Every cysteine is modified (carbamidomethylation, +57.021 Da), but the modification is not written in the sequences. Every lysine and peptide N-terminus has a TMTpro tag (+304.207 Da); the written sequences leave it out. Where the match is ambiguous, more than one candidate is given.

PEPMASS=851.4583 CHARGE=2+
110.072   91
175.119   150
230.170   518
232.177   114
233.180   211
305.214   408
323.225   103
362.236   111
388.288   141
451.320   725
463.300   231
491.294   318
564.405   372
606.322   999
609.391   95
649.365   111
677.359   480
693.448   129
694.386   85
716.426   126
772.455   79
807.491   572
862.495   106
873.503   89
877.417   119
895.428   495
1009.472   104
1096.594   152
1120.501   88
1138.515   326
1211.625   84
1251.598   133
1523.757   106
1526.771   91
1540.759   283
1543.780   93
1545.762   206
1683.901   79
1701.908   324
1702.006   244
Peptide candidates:
* WDAW(diox)NELK 90%
PTMs: dioxidation on W4
Calculated mass: 1700.9019 Da
Explained intensity: 66%
Cleavages seen: 7 of 7
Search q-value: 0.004
Precursor neutral mass: 1700.902 Da
Peak annotations: 305.214 (intact tag), 451.320 (y1+), 463.300 (a1+), 491.294 (b1+), 564.405 (y2+), 606.322 (b2+), 649.365 (a3+), 677.359 (b3+), 693.448 (y3+), 807.491 (y4+), 877.417 (b4-H2O+), 895.428 (b4+), 1009.472 (b5+), 1096.594 (y6+), 1120.501 (b6-H2O+), 1138.515 (b6+), 1211.625 (y7+), 1251.598 (b7+), 1701.908 (parent+)

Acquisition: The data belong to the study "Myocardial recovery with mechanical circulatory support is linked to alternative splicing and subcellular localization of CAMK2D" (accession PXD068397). The biological material was derived from Homo sapiens. Protease: trypsin. Instrument for these spectra: Q Exactive HF-X. Where isotope peaks gave a fragment's charge, it was converted to its singly charged m/z.